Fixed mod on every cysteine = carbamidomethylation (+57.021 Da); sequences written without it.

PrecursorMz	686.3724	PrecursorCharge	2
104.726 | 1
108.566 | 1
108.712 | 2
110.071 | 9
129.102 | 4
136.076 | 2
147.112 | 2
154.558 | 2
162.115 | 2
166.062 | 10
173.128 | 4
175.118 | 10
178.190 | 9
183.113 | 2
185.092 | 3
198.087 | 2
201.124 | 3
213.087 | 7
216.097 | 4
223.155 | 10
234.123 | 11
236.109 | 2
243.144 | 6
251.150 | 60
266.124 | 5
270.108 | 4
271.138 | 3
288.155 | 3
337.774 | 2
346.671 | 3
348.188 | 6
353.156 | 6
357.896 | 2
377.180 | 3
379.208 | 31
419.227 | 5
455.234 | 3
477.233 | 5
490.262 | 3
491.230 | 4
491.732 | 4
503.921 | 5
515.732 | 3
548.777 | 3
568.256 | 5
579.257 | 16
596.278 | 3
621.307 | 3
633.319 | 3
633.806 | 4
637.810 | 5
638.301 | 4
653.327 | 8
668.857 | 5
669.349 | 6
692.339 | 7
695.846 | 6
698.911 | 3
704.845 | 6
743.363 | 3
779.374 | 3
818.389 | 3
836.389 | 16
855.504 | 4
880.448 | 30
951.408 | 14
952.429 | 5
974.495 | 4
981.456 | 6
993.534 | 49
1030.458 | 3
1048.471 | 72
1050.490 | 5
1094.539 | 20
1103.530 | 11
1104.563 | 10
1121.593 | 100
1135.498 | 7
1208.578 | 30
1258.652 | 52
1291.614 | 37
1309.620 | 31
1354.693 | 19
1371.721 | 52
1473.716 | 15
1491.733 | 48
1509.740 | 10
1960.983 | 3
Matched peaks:
175.12	y1 +R
377.18	y3 +SD
490.26	y4 +L
653.33	y5 +Y
880.45	y7 +NI
993.53	y8 +I
1121.59	y9 +Q
1258.65	y10 +H
251.15	b2 +LH
379.21	b3 +Q
1104.56	y9-NH3
223.16	a2
110.07	imm(H)
136.08	imm(Y)
Best hit: LHQINIYLSDR
Reliability: very strong
Mods: none; Elemental formula: C61H98N18O18; Theoretical neutral mass: 1370.7306 Da; Precursor error: -0.3 ppm; Explained intensity: 37%; Bonds covered: 8 of 10; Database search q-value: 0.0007

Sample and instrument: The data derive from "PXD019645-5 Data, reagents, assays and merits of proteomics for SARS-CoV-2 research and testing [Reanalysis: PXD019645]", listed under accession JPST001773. Digestion was done with trypsin. Run on Orbitrap Fusion Lumos.